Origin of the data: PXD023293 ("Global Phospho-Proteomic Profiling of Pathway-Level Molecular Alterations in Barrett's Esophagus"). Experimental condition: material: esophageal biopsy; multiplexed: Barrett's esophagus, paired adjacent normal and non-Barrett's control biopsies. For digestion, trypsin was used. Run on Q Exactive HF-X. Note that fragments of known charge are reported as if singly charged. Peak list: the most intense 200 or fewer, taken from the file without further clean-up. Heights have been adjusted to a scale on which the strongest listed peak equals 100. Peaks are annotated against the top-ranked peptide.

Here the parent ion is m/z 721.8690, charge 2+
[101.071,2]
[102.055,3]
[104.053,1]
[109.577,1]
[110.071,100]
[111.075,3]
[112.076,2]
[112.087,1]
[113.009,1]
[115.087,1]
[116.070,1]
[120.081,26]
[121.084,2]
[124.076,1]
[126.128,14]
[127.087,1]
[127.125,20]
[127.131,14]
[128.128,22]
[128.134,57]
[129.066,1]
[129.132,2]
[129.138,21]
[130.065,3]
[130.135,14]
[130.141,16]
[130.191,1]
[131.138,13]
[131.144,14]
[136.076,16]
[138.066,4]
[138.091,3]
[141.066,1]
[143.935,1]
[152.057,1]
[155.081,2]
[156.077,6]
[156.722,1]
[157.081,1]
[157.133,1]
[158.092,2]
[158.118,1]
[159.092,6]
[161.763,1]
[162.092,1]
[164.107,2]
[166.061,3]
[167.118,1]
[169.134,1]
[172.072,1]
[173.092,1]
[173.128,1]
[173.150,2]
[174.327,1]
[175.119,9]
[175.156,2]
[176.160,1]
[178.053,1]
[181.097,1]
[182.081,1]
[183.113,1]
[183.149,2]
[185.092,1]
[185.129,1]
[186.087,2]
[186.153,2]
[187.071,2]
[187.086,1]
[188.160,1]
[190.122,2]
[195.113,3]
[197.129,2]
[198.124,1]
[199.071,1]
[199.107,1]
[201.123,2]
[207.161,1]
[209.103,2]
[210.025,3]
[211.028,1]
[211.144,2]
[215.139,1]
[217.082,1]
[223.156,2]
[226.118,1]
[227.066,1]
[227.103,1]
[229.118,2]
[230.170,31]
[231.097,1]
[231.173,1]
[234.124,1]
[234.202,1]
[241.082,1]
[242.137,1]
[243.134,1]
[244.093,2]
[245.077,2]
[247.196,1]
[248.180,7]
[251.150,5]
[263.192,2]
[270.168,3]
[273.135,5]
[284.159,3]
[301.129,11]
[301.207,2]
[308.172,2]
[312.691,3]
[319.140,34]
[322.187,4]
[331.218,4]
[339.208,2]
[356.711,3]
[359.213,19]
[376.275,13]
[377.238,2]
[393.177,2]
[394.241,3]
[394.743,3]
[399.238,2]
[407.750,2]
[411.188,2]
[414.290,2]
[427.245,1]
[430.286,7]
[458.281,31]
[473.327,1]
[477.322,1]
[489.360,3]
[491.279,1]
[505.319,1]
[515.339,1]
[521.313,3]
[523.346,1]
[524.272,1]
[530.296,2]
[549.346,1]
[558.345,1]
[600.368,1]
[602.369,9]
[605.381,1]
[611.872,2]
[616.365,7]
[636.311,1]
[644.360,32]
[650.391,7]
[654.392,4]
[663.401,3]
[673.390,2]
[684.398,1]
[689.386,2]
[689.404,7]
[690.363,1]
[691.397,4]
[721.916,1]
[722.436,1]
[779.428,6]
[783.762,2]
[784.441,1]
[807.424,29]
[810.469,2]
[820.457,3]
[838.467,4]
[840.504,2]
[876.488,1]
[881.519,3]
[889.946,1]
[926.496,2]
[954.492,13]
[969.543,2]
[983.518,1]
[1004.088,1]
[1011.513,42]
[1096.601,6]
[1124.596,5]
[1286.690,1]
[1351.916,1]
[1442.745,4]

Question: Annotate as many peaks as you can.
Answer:
182.08 y1 +Y
319.14 y2 +H
636.31 y5 +FGL
359.21 b1 +[+229.1629]-E
458.28 b2 +V
644.36 b3 +W
807.42 b4 +Y
954.49 b5 +F
1011.51 b6 +G
1124.60 b7 +L
301.13 y2-18
331.22 a1
430.29 a2
616.37 a3
779.43 a4
926.50 a5
983.52 a6
1096.60 a7
223.16 internal LH-28
251.15 internal LH
308.17 internal GLH
102.06 E immonium
110.07 H immonium
120.08 F immonium
136.08 Y immonium
159.09 W immonium
230.17 intact tag
126.13 tag reporter
127.13 tag reporter
127.13 tag reporter
128.13 tag reporter
128.13 tag reporter
129.13 tag reporter
129.14 tag reporter
130.14 tag reporter
130.14 tag reporter
131.14 tag reporter
131.14 tag reporter
111.08 H immonium iso1
121.08 F immonium iso1
231.17 intact tag iso1

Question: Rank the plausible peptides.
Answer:
1) [+229.1629]-EVWYFGLHY	98%

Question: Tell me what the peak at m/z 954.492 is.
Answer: m/z 954.492 is b5: the first 5 residues (EVWYF), charge 1+.